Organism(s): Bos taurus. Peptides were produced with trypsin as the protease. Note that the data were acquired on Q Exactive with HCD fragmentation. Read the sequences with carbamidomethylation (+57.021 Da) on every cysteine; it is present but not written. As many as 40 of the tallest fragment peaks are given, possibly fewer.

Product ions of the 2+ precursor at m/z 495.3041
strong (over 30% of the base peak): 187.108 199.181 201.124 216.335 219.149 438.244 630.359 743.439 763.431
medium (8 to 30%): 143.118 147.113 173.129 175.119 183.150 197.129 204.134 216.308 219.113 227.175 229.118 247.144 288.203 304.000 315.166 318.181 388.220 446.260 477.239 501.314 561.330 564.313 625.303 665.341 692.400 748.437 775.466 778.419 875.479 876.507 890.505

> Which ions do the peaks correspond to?
147.113 is y1, 204.134 is y2, 446.260 is y4, 692.400 is y6, 763.431 is y7, 227.175 is b2, 187.108 is y2-NH3, 315.166 is y3-H2O, 199.181 is a2, 318.181 is int(AFV)

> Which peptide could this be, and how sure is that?
  IIAFVLEGK, probability 99%

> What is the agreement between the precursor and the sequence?
m/z calculated: 495.3051. Resulting error: -2.1 ppm.

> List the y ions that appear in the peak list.
y1, y2, y4, y6 and y7.